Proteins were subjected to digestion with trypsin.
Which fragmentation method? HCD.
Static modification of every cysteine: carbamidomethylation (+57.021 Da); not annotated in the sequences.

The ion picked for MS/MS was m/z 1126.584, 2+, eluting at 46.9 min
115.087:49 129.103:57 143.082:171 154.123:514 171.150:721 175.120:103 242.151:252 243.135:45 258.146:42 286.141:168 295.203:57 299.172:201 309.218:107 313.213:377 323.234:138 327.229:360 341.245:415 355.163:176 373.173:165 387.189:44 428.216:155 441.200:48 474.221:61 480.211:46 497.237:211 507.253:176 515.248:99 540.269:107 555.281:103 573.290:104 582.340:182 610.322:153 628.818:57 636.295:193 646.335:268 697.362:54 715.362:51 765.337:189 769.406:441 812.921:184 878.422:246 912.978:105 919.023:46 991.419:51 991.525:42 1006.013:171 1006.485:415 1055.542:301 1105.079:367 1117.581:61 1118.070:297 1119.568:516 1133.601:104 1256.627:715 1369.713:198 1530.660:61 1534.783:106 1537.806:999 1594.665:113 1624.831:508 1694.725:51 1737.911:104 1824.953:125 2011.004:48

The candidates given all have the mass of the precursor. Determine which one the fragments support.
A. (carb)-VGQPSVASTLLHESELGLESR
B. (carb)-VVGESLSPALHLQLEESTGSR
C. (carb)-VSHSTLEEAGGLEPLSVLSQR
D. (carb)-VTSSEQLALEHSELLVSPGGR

(carb)-VVGESLSPALHLQLEESTGSR, listed as B.

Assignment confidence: good
Annotated peaks: y1 +R 175.120; y5 507.253; y6 +E 636.295; y7 +E 765.337; y8 +L 878.422; y9 +Q 1006.485; y10 +L 1119.568; y11 +H 1256.627; y11^2 628.818; y12 +L 1369.713; y14 +PA 1537.806; y14^2 769.406; y15 +S 1624.831; y15^2 812.921; y16 +L 1737.911; y17 +S 1824.953; y17^2 912.978; y19 +GE 2011.004; y19^2 1006.013; y20^2 +V 1055.542; b1 +(carb)-V 143.082; b2 +V 242.151; b3 +G 299.172; b4 +E 428.216; b5 +S 515.248; b7 +LS 715.362; b11 1133.601; b5-H2O 497.237; b6-H2O 610.322; a1 115.087; p-H2O^2 1117.581; p-NH3^2 1118.070; int LE 243.135; int VGE 286.141; int VGES 373.173; int GESL 387.189